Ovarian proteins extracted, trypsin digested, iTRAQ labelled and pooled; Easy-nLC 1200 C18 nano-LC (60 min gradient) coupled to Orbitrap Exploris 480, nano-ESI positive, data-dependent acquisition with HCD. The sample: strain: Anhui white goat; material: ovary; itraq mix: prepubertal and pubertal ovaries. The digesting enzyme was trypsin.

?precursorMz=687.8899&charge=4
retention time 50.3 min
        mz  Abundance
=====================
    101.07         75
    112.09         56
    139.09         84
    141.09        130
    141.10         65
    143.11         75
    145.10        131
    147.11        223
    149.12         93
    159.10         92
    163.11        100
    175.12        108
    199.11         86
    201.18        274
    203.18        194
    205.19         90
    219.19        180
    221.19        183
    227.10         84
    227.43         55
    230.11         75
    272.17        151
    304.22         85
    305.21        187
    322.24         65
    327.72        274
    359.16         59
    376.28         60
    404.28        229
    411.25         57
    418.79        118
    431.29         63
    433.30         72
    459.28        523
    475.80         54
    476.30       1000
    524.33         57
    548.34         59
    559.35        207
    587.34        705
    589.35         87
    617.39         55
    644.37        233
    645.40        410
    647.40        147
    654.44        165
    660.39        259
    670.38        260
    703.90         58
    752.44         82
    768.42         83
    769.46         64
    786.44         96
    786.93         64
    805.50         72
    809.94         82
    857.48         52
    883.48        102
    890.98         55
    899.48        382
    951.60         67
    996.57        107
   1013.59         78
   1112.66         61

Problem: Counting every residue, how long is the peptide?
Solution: 18 residues long.

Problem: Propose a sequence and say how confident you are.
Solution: [+304.2054]-VK[+304.2054]DPETQETVLMDLIRPR - 99%

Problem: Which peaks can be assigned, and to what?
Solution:
m/z 101.07: Q immonium
m/z 112.09: R-NH3 immonium
m/z 175.12: y1+
m/z 272.17: y2+
m/z 305.21: tag ion
m/z 327.72: y5++
m/z 359.16: int. ETQ
m/z 376.28: a1+
m/z 404.28: b1+
m/z 411.25: y3-NH3+
m/z 418.79: b2++
m/z 476.30: b3++
m/z 524.33: y4-NH3+
m/z 589.35: b5++
m/z 654.44: y5+
m/z 703.90: b7++
m/z 752.44: y6-NH3+
m/z 768.42: b8++
m/z 769.46: y6+
m/z 786.44: y13++
m/z 809.94: b9-H2O++
m/z 883.48: y7-NH3+
m/z 890.98: y15-NH3++
m/z 899.48: y15++
m/z 951.60: b3+
m/z 996.57: y8-NH3+
m/z 1013.59: y8+
m/z 1112.66: y9+

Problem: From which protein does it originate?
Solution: Centromere protein C (CENPC, A0A8C2PMG3), residues 992 to 1009.